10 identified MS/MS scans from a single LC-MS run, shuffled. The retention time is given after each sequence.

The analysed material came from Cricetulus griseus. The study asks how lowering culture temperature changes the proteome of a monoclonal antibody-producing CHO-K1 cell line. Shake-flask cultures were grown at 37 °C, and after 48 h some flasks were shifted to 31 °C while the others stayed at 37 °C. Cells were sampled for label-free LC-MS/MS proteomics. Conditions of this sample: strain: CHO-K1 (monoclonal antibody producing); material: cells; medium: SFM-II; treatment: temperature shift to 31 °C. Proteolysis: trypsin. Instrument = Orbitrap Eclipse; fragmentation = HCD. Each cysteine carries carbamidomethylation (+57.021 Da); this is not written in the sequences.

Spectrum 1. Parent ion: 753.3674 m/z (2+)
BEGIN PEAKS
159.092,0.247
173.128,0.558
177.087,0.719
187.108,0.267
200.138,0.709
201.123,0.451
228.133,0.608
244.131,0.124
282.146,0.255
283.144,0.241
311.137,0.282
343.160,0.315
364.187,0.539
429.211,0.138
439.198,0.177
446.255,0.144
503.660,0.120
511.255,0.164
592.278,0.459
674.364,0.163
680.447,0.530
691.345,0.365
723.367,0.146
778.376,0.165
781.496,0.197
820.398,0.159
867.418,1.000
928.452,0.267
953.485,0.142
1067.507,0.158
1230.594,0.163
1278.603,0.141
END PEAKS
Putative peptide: SIYFQPPSFYVSA
Reliability: confident, 99%
Assignments: 173.128 -> a2, 177.087 -> y2, 201.123 -> b2, 282.146 -> internal PPS, 364.187 -> b3, 429.211 -> internal PPSF, 439.198 -> internal YFQ, 511.255 -> b4, 592.278 -> internal PPSFY, 691.345 -> internal PPSFYV, 867.418 -> y8, 1067.507 -> b9, 1230.594 -> b10
Retention time: 127.1 min

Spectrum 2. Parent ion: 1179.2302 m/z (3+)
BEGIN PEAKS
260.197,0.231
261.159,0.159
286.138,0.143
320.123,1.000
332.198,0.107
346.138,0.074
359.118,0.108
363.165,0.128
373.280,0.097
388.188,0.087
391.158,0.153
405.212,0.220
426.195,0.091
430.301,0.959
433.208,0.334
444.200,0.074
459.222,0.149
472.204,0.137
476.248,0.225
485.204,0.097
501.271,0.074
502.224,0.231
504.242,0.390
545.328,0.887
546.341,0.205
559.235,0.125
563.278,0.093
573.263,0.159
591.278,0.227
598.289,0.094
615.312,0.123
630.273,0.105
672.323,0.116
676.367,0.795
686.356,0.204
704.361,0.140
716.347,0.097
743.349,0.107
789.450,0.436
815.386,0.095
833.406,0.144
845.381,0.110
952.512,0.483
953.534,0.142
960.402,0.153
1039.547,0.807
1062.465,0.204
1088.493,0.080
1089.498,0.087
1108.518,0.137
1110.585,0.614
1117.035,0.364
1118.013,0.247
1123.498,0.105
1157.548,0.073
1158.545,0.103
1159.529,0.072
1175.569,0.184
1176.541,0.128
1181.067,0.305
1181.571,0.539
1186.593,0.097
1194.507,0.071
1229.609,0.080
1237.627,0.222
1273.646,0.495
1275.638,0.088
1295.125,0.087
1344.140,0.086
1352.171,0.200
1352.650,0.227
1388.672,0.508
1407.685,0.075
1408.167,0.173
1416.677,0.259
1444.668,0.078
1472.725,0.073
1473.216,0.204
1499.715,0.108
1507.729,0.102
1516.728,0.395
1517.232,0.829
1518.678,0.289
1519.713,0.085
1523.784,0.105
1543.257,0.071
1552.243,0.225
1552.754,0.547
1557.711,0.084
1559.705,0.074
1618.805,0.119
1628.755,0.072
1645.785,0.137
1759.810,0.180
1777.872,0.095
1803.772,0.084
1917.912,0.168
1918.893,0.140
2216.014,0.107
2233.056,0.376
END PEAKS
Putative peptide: GDFLASLENDIKPAFGTNQEDYASYIMN(+0.98)GIIK
Reliability: confident, 99%
Assignments: 260.197 -> y2, 261.159 -> internal FL, 286.138 -> internal N(+0.98)GI, 320.123 -> b3, 332.198 -> internal FLA, 359.118 -> internal END, 373.280 -> y3, 405.212 -> a4, 430.301 -> y4, 433.208 -> b4, 472.204 -> internal LEND, 476.248 -> a5, 485.204 -> internal YASY, 504.242 -> b5, 545.328 -> y5, 563.278 -> a6, 573.263 -> b6-H2O, 591.278 -> b6, 676.367 -> y6, 686.356 -> b7-H2O, 704.361 -> b7, 789.450 -> y7, 815.386 -> b8-H2O, 833.406 -> b8, 952.512 -> y8, 1039.547 -> y9, 1062.465 -> b10, 1108.518 -> y20-NH3^2+, 1110.585 -> y10, 1117.035 -> y20^2+, 1123.498 -> b21-NH3^2+, 1157.548 -> b11-H2O, 1158.545 -> b11-NH3, 1175.569 -> b11, 1181.067 -> y21^2+, 1181.571 -> y21^2+ isotope, 1237.627 -> y22^2+, 1273.646 -> y11, 1295.125 -> y23^2+, 1352.171 -> y24^2+, 1388.672 -> y12, 1407.685 -> y25-H2O^2+, 1408.167 -> y25-NH3^2+, 1416.677 -> y25^2+, 1473.216 -> y26^2+, 1499.715 -> y13-H2O, 1507.729 -> y27-H2O^2+, 1516.728 -> y27^2+, 1517.232 -> y27^2+ isotope, 1543.257 -> y28-H2O^2+, 1552.243 -> y28^2+, 1552.754 -> y28^2+ isotope, 1618.805 -> b15, 1628.755 -> y14-NH3, 1645.785 -> y14, 1759.810 -> y15, 1917.912 -> y17, 2216.014 -> y20-NH3, 2233.056 -> y20
Retention time: 134.2 min

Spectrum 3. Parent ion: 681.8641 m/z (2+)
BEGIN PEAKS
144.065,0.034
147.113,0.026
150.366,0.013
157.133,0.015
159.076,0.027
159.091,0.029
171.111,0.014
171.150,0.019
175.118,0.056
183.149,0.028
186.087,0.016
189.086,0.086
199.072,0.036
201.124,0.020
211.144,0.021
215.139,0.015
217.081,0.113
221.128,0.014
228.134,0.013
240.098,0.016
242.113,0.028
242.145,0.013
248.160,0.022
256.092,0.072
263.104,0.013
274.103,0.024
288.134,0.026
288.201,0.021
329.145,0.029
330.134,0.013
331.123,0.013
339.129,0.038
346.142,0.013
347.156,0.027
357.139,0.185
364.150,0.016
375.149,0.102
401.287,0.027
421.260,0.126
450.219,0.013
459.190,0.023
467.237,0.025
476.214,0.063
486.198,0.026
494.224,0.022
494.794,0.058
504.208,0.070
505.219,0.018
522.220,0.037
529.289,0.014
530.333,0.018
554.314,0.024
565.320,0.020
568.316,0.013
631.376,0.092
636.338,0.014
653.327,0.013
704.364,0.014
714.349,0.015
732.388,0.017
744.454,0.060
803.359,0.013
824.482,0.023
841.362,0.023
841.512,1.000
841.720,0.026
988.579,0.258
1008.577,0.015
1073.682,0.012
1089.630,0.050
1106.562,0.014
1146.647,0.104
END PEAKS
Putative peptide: DTGTFPITEIIR
Reliability: confident, 99%
Assignments: 159.076 -> internal TG, 175.118 -> y1, 183.149 -> internal PI-CO, 189.086 -> a2, 199.072 -> b2-H2O, 211.144 -> internal PI, 215.139 -> internal IT, 217.081 -> b2, 256.092 -> b3-H2O, 274.103 -> b3, 288.201 -> y2, 347.156 -> a4, 357.139 -> b4-H2O, 375.149 -> b4, 401.287 -> y3, 421.260 -> y7^2+, 494.224 -> a5, 494.794 -> y8^2+, 504.208 -> b5-H2O, 522.220 -> b5, 530.333 -> y4, 554.314 -> internal PITEI, 565.320 -> y10-NH3^2+, 631.376 -> y5, 714.349 -> b7-H2O, 744.454 -> y6, 824.482 -> y7-NH3, 841.512 -> y7, 988.579 -> y8, 1089.630 -> y9, 1146.647 -> y10
Retention time: 108.1 min

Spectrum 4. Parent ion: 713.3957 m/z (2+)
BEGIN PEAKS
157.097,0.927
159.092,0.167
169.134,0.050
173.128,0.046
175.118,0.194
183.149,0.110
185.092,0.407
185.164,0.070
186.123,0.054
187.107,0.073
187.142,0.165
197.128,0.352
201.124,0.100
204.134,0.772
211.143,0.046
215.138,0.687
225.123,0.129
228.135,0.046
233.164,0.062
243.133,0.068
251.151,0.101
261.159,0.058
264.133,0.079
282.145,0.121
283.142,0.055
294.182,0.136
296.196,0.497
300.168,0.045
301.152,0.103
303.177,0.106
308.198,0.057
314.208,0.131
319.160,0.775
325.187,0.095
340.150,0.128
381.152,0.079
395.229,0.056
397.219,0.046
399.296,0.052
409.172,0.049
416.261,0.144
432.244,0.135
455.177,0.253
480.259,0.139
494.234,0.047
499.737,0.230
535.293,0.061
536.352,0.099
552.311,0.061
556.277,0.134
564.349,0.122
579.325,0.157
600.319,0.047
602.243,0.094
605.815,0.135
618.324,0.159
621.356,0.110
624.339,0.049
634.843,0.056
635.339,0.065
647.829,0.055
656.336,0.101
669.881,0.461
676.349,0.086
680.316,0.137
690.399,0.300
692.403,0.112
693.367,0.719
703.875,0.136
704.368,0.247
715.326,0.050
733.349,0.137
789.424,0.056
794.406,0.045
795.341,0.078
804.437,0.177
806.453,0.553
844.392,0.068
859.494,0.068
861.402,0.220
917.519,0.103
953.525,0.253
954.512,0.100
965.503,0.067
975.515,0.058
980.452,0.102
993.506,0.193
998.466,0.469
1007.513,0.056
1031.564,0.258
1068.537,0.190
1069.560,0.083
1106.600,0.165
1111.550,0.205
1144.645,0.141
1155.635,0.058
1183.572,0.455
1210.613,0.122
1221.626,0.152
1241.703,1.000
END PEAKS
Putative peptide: SPPLNLNPLWFK
Reliability: confident, 99%
Assignments: 157.097 -> a2, 159.092 -> immonium W, 185.092 -> b2, 264.133 -> b3-H2O, 282.145 -> b3, 294.182 -> y2, 308.198 -> internal PPL, 325.187 -> internal PLN, 395.229 -> b4, 480.259 -> y3, 552.311 -> internal PLNLN, 621.356 -> y10^2+, 669.881 -> y11^2+, 690.399 -> y5, 804.437 -> y6, 917.519 -> y7, 1031.564 -> y8, 1144.645 -> y9, 1241.703 -> y10
Retention time: 110.6 min

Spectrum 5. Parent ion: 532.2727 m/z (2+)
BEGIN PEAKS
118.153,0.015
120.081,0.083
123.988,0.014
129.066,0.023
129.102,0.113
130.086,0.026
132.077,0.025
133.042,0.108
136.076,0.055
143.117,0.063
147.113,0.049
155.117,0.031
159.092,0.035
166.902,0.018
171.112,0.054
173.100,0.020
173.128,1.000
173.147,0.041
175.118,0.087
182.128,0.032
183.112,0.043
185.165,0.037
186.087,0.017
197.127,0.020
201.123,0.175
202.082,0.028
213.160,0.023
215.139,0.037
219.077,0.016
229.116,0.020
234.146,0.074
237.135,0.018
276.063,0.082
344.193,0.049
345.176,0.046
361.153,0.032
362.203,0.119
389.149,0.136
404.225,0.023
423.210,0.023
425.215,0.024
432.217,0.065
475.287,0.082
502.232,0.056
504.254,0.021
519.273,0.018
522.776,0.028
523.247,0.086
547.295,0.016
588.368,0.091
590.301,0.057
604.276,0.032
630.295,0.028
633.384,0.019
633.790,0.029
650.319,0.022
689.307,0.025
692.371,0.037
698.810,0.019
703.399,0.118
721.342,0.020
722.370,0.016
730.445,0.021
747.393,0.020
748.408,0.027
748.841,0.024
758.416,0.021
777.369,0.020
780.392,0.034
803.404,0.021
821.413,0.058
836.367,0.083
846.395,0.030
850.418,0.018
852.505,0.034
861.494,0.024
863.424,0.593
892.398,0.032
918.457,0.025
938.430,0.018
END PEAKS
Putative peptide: TVCDLIQSK
Reliability: confident, 99%
Assignments: 129.102 -> y1-H2O, 130.086 -> y1-NH3, 133.042 -> immonium C(cam), 147.113 -> y1, 173.128 -> a2, 183.112 -> b2-H2O, 201.123 -> b2, 229.116 -> internal DL, 234.146 -> y2, 276.063 -> internal CD, 344.193 -> y3-H2O, 345.176 -> y3-NH3, 361.153 -> b3, 362.203 -> y3, 389.149 -> internal CDL, 423.210 -> y7-H2O^2+, 432.217 -> y7^2+, 475.287 -> y4, 502.232 -> internal CDLI, 588.368 -> y5, 703.399 -> y6, 846.395 -> y7-NH3, 863.424 -> y7
Retention time: 53.9 min

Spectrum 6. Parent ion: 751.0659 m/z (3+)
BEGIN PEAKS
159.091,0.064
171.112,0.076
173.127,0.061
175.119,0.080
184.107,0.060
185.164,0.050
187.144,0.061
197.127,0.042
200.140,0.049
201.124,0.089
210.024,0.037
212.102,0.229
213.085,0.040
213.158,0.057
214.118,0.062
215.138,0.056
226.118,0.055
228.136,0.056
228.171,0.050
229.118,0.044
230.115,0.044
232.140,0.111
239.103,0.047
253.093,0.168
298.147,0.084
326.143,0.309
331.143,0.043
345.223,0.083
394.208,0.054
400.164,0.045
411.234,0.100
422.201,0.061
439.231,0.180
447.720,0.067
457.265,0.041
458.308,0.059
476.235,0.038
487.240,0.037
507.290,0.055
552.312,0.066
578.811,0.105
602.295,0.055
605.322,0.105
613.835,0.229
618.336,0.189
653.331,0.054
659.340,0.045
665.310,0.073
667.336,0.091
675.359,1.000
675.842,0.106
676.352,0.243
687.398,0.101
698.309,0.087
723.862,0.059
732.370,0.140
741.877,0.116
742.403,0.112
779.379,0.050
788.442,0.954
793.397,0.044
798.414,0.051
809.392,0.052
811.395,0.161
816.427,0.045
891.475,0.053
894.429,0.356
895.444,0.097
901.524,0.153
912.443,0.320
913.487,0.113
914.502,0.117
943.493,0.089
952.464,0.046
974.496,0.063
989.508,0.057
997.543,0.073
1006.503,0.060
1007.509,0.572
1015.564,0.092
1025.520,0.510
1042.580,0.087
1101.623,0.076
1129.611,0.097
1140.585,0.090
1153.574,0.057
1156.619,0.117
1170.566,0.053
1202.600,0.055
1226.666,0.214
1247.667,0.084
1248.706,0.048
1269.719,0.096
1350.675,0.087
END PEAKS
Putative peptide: TQTTHELTIPNNLIGCIIGR
Reliability: confident, 99%
Assignments: 171.112 -> internal IG, 175.119 -> y1, 187.144 -> internal LT-CO, 197.127 -> internal LT-H2O, 212.102 -> b2-H2O, 213.085 -> b2-NH3, 215.138 -> internal LT, 230.115 -> b2, 232.140 -> y2, 326.143 -> internal PNN, 331.143 -> internal IGC, 345.223 -> y3, 439.231 -> internal IPNN, 447.720 -> b8-H2O^2+, 457.265 -> internal ELTI, 458.308 -> y4, 552.312 -> internal PNNLI, 605.322 -> y11-NH3^2+, 613.835 -> y11^2+, 618.336 -> y5, 675.359 -> y6, 675.842 -> b12^2+, 698.309 -> b6, 723.862 -> b13-NH3^2+, 732.370 -> b13^2+, 788.442 -> y7, 811.395 -> b7, 894.429 -> b8-H2O, 901.524 -> y8, 912.443 -> b8, 1007.509 -> b9-H2O, 1015.564 -> y9, 1025.520 -> b9, 1129.611 -> y10, 1226.666 -> y11, 1350.675 -> b12
Retention time: 104.9 min

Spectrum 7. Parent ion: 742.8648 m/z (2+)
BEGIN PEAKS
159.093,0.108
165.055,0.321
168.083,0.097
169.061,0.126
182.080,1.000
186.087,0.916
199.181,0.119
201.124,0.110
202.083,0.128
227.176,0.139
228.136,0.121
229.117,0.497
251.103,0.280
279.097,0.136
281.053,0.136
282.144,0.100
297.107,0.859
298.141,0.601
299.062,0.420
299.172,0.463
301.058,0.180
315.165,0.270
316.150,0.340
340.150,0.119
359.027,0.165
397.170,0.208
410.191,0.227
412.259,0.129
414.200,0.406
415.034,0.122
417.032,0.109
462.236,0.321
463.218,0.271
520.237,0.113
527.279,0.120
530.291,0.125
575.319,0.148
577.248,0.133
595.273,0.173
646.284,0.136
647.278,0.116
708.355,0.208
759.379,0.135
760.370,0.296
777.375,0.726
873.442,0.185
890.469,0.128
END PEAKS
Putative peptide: DSIFSNLIGQLDY
Reliability: confident, 98%
Assignments: 182.080 -> y1, 186.087 -> internal GQ, 199.181 -> internal LI-CO, 201.124 -> internal SI, 202.083 -> internal SN, 227.176 -> internal LI, 228.136 -> internal NL, 229.117 -> internal LD, 279.097 -> y2-H2O, 297.107 -> y2, 298.141 -> b3-H2O, 299.172 -> internal IGQ, 315.165 -> internal SNL, 316.150 -> b3, 410.191 -> y3, 414.200 -> internal GQLD, 462.236 -> internal IFSN, 463.218 -> b4, 520.237 -> y4-H2O, 595.273 -> y5, 646.284 -> b6-H2O, 708.355 -> y6, 777.375 -> b7, 873.442 -> b8-NH3, 890.469 -> b8
Retention time: 143.0 min

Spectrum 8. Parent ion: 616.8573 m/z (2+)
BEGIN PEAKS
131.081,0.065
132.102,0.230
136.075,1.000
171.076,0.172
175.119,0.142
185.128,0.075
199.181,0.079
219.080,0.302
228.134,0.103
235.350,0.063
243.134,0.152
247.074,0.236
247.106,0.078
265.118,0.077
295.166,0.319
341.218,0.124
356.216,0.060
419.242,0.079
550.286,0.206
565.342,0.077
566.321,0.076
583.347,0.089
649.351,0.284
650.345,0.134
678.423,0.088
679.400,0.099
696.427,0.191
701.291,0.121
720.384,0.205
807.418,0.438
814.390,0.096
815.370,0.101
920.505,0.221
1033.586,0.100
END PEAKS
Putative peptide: ELLLNLIEYL
Reliability: confident, 99%
Assignments: 132.102 -> y1, 136.075 -> immonium Y, 228.134 -> internal LN, 243.134 -> b2, 295.166 -> y2, 341.218 -> internal LLN, 356.216 -> b3, 565.342 -> b5-H2O, 566.321 -> b5-NH3, 583.347 -> b5, 678.423 -> b6-H2O, 679.400 -> b6-NH3, 696.427 -> b6
Retention time: 147.0 min

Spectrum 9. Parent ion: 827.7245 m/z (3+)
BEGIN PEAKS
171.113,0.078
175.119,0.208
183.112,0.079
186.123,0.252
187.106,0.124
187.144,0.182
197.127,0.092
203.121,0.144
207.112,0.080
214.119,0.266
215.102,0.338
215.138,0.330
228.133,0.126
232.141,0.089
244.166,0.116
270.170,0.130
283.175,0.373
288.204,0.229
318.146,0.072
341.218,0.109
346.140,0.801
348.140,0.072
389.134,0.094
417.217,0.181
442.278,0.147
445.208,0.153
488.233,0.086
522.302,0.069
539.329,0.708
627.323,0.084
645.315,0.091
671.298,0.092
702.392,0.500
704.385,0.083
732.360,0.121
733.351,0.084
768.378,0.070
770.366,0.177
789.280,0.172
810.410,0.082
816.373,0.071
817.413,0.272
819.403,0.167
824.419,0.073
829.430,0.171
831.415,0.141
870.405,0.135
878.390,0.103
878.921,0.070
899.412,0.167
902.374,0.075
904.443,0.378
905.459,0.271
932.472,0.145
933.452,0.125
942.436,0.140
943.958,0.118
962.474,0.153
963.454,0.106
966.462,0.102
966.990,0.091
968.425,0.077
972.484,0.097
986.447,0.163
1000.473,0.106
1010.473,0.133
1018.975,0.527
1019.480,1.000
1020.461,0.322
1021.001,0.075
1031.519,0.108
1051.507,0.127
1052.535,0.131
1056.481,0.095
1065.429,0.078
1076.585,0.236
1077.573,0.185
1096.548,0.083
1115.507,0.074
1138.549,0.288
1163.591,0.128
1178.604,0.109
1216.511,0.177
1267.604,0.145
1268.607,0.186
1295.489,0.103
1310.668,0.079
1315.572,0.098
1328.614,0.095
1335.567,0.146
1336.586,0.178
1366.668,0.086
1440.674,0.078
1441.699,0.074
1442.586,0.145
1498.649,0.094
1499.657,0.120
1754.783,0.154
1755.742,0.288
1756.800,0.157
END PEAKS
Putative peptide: VDMVPGKPMCVESFSDYPPLGR
Reliability: confident, 99%
Assignments: 175.119 -> y1, 187.106 -> a2, 215.102 -> b2, 232.141 -> y2, 270.170 -> y5^2+, 283.175 -> internal PGK, 318.146 -> a3, 346.140 -> b3, 417.217 -> a4, 442.278 -> y4, 445.208 -> b4, 522.302 -> y5-NH3, 539.329 -> y5, 671.298 -> internal PGKPMC, 702.392 -> y6, 817.413 -> y7, 824.419 -> b8, 904.443 -> y8, 1010.473 -> y18-NH3^2+, 1018.975 -> y18^2+, 1019.480 -> y18^2+ isotope, 1020.461 -> b18^2+, 1051.507 -> y9, 1115.507 -> b10, 1138.549 -> y10, 1267.604 -> y11, 1268.607 -> y11 isotope, 1366.668 -> y12, 1754.783 -> y15
Retention time: 96.3 min

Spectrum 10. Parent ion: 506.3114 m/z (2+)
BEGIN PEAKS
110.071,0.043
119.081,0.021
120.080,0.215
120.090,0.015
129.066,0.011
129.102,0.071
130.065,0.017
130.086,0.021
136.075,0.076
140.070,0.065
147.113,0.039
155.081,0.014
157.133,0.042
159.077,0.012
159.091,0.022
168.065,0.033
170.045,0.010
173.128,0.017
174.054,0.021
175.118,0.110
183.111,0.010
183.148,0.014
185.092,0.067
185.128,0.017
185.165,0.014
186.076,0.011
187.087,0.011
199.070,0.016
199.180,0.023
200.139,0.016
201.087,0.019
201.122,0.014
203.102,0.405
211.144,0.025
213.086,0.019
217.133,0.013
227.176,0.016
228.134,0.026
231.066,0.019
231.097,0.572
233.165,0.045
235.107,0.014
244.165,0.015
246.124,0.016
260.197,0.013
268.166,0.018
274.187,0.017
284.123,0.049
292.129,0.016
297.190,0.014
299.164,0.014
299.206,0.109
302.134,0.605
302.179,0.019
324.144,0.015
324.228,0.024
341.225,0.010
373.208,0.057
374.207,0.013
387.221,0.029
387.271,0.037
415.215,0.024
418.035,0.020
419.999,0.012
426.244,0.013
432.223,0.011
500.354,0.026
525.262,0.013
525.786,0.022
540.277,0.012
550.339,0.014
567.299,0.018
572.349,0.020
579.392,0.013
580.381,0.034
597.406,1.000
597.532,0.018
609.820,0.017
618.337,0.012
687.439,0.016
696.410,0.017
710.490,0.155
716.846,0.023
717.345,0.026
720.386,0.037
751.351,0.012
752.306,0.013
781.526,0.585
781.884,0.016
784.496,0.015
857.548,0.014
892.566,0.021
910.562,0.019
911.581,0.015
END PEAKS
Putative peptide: TEALPLLVR
Reliability: confident, 99%
Assignments: 157.133 -> internal AL-CO, 175.118 -> y1, 183.148 -> internal LP-CO, 185.128 -> internal AL, 199.180 -> internal LL-CO, 201.087 -> internal EA, 203.102 -> a2, 211.144 -> internal LP, 213.086 -> b2-H2O, 227.176 -> internal LL, 231.097 -> b2, 274.187 -> y2, 284.123 -> b3-H2O, 299.206 -> y5^2+, 302.134 -> b3, 324.228 -> internal LPL, 387.221 -> a4, 387.271 -> y3, 415.215 -> b4, 500.354 -> y4, 580.381 -> y5-NH3, 597.406 -> y5, 710.490 -> y6, 781.526 -> y7, 892.566 -> y8-H2O, 910.562 -> y8
Retention time: 83.0 min